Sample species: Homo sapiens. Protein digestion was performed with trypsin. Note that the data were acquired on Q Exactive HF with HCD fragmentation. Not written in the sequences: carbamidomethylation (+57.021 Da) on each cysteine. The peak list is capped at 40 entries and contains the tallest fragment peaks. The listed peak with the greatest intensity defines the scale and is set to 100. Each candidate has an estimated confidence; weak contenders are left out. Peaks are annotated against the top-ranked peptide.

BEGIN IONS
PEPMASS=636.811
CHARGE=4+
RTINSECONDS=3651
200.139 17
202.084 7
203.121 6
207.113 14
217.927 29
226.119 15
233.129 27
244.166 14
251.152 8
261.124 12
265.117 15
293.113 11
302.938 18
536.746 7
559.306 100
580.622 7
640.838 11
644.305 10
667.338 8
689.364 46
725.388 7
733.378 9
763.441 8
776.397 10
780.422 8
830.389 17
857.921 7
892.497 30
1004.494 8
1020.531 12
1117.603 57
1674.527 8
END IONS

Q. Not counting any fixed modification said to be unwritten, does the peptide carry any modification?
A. No, none.

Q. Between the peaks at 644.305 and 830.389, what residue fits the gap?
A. The peaks are 186.084 apart, matching tryptophan (W) with residue mass 186.079.

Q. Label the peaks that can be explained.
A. internal PQ 226.119 | internal PY-CO 233.129 | y2 244.166 | internal IH 251.152 | internal PY 261.124 | a2 265.117 | b2 293.113 | y9++ 559.306 | y10++ 640.838 | b5 644.305 | y11++ 689.364 | y6 763.441 | y13++ 776.397 | b6 830.389 | y14++ 857.921 | y7 892.497 | y9 1117.603

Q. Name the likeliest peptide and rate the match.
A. YEIHTWYSSPYPQEYSRLPK
Assignment confidence: 99%
Alternative assignments: n/a